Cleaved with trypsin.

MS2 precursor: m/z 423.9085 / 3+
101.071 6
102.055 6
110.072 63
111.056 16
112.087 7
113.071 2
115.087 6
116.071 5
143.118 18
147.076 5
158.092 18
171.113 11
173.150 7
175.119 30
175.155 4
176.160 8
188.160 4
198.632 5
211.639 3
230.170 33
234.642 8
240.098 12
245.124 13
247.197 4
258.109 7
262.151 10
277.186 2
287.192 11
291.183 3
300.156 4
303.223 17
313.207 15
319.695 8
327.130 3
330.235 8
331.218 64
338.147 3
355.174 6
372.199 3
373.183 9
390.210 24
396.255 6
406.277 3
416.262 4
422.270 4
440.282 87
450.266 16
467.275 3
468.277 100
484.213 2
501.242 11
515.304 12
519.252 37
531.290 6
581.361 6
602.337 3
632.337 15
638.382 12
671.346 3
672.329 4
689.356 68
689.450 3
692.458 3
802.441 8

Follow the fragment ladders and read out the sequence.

The precursor ion (m/z 423.9085, charge 3+) has a neutral mass of 1268.704 Da.

y ions in order from the C-terminus, measured from water plus a proton (19.018):
y1 175.119: +156.101 = R
y2 262.151: +87.032 = S
y3 390.210: +128.059 = Q
y4 519.252: +129.042 = E
y5 632.337: +113.085 = L/I
y6 689.356: +57.019 = G
y7 802.441: +113.085 = L/I
Step from the final y ion to the whole peptide (MH+): 467.27 = maybe H + T, after taking off the terminal +229.16; order not shown

Reading the b ions from the N-terminus, with a proton (1.007) as the start:
b1 331.218: +330.211 = T with the terminal +229.16
b2 468.277: +137.059 = H
b3 581.361: +113.084 = L/I
b4 638.382: +57.021 = G

Sequence matched: [+229.1629]-THLGIEQSR (theoretical mass 1268.704 Da). The ladders do not distinguish L from I.

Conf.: near certain, 99%
Assigned peaks: b2 = 468.277 | a2 = 440.282 | y6 = 689.356 | b1 = 331.218 | imm. H = 110.072 | y4 = 519.252 | intact tag = 230.170 | y1 = 175.119 | y3 = 390.210 | int. LG-CO = 143.118 | y1-NH3 = 158.092 | a1 = 303.223 | b2-H2O = 450.266 | y5 = 632.337 | y2-NH3 = 245.124 | b4 = 638.382 | int. EQ-H2O = 240.098 | y4-H2O = 501.242 | int. LG = 171.113 | y2 = 262.151 | y3-NH3 = 373.183 | b2(2+) = 234.642 | b4(2+) = 319.695 | y7 = 802.441 | imm. R-NH3 = 112.087 | int. EQ = 258.109 | b3 = 581.361 | imm. Q = 101.071 | imm. E = 102.055 | y6-NH3 = 672.329 | int. GIE = 300.156 | y6-H2O = 671.346 | b3(2+) = 291.183 | y3-H2O = 372.199